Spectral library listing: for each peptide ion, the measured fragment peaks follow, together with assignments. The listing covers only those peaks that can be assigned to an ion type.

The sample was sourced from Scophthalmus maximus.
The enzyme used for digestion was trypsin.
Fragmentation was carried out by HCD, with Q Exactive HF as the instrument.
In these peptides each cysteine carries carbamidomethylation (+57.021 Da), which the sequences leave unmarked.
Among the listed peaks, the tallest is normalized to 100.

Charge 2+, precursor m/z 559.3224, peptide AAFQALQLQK
120.081 (100.0%) imm F
700.436 (66.3%) y6
129.102 (26.2%) y1-H2O
828.494 (23.9%) y7
629.398 (21.5%) y5
147.113 (19.7%) y1
115.086 (18.8%) a2
811.471 (18.6%) y7-NH3
975.556 (16.3%) y8
143.082 (14.3%) b2
388.256 (12.3%) y3
130.086 (11.8%) y1-NH3
275.172 (10.1%) y2
258.145 (8.1%) y2-NH3
290.150 (7.4%) b3
313.188 (6.7%) int. QAL
489.244 (6.0%) b5
347.172 (5.3%) int. AFQ
Confidence: 99%

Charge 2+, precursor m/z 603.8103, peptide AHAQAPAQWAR
998.517 (100.0%) y9
209.103 (88.2%) b2
728.385 (49.1%) y6
927.482 (41.7%) y8
175.119 (40.1%) y1
110.071 (32.3%) imm H
799.423 (28.2%) y7
280.141 (28.1%) b3
568.293 (23.6%) y10++
181.109 (20.1%) a2
961.468 (19.7%) b9
408.200 (17.5%) b4
479.237 (14.2%) b5
158.092 (8.8%) y1-NH3
910.453 (8.5%) y8-NH3
451.242 (7.4%) a5
Confidence: 99%

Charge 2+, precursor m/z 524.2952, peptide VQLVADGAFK
820.455 (100.0%) y8
228.134 (82.4%) b2
707.371 (52.1%) y7
608.304 (35.7%) y6
211.108 (25.7%) b2-NH3
422.240 (21.0%) y4
159.077 (19.9%) int. AD-CO
465.757 (17.7%) y9-H2O++
129.102 (16.9%) y1-H2O
120.081 (16.6%) imm F
931.486 (15.6%) y9-NH3
187.071 (14.8%) int. AD
537.265 (14.0%) y5
341.219 (12.5%) b3
294.181 (12.1%) y2
147.113 (11.6%) y1
200.140 (7.6%) a2
130.086 (5.2%) y1-NH3
143.118 (4.7%) int. VA-CO
948.509 (4.5%) y9
214.156 (4.5%) int. QL-CO
315.131 (3.9%) int. ADGA
129.066 (3.8%) int. GA
354.190 (3.1%) y7++
242.150 (3.0%) int. QL
171.113 (3.0%) int. VA
Confidence: 99%

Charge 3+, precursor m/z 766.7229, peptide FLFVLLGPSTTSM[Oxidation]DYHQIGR
783.354 (100.0%) y14++
120.081 (63.5%) imm F
754.844 (48.7%) y13++
261.160 (46.7%) b2
233.165 (39.5%) a2
839.896 (37.2%) y15++
408.230 (34.0%) b3
751.354 (27.6%) y14-CH4SO++
896.442 (26.3%) y16++
175.119 (24.0%) y1
360.229 (20.7%) int. LFV
110.071 (19.6%) imm H
284.198 (19.1%) int. LLG
507.297 (18.7%) b4
232.140 (18.4%) y2
136.076 (18.1%) imm Y
473.286 (15.5%) y4
773.402 (15.2%) y6
807.895 (13.7%) y15-CH4SO++
722.844 (13.6%) y13-CH4SO++
610.342 (12.2%) y5
620.379 (11.5%) b5
662.799 (10.2%) y11++
345.225 (9.7%) y3
Confidence: 99%

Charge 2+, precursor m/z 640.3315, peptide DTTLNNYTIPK
244.166 (100.0%) y2
849.446 (43.6%) y7
300.119 (41.8%) b3-H2O
129.102 (30.3%) y1-H2O
136.076 (26.7%) imm Y
189.087 (23.9%) a2
147.113 (23.3%) y1
962.531 (19.3%) y8
1063.578 (17.0%) y9
217.082 (13.6%) b2
735.403 (12.9%) y6
199.072 (12.6%) b2-H2O
226.155 (11.1%) y2-H2O
318.130 (8.3%) b3
130.086 (6.8%) y1-NH3
Confidence: 99%

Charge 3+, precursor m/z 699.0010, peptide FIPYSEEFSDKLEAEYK
233.165 (100.0%) a2
917.925 (89.7%) y15++
120.081 (86.1%) imm F
612.284 (77.5%) y15+++
787.868 (44.6%) y13++
869.397 (39.9%) y14++
136.076 (39.2%) imm Y
129.102 (38.2%) y1-H2O
310.176 (36.4%) y2
233.129 (30.5%) int. PY-CO
147.113 (28.4%) y1
261.160 (21.2%) b2
261.124 (18.8%) int. PY
1082.555 (13.1%) y9
752.380 (13.0%) y6
639.299 (12.2%) y5
130.086 (11.4%) y1-NH3
215.140 (10.2%) int. LE-CO
1229.605 (10.1%) y10
510.258 (9.4%) y4
477.198 (8.9%) int. PYSE
243.135 (8.5%) int. LE
880.471 (8.0%) y7
908.925 (7.8%) y15-H2O++
1574.726 (7.6%) y13
Confidence: 99%